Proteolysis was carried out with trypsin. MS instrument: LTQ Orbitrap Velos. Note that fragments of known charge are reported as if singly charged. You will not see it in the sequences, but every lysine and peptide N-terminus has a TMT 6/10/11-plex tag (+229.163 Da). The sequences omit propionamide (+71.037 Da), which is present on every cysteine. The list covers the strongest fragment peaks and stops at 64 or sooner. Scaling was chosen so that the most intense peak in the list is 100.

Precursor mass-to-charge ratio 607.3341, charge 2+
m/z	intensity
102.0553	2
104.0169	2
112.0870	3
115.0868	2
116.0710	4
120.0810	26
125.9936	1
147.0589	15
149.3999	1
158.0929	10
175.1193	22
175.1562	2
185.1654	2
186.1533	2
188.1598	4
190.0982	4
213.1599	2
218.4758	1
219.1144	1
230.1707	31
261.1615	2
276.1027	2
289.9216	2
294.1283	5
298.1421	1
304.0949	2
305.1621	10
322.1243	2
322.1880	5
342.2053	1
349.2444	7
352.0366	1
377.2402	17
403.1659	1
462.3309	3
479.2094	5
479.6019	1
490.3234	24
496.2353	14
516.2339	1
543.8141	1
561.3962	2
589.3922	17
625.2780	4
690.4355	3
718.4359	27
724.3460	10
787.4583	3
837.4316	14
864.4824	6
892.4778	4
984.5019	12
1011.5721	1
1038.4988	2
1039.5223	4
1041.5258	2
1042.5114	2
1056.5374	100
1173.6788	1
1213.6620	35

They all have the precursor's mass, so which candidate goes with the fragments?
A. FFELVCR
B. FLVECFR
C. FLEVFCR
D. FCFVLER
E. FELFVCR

Answer: B (FLVECFR). In terms of matched b and y ions, the counts are 3 for A, 11 for B, 7 for C, 3 for D and 3 for E.

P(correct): 0.99
Assigned peaks: y1 = 175.1193 | y2 = 322.1880 | y3 = 496.2353 | y4 = 625.2780 | y5 = 724.3460 | y6 = 837.4316 | b1 = 377.2402 | b2 = 490.3234 | b3 = 589.3922 | b4 = 718.4359 | b5 = 892.4778 | y1-NH3 = 158.0929 | y2-NH3 = 305.1621 | y3-NH3 = 479.2094 | a1 = 349.2444 | a2 = 462.3309 | a3 = 561.3962 | a4 = 690.4355 | a5 = 864.4824 | parent = 1213.6620 | LV-CO internal = 185.1654 | LV internal = 213.1599 | EC-CO internal = 276.1027 | CF-CO internal = 294.1283 | EC internal = 304.0949 | CF internal = 322.1243 | LVE internal = 342.2053 | VEC internal = 403.1659 | imm. E = 102.0553 | imm. R-NH3 = 112.0870 | imm. F = 120.0810 | cleaved tag = 230.1707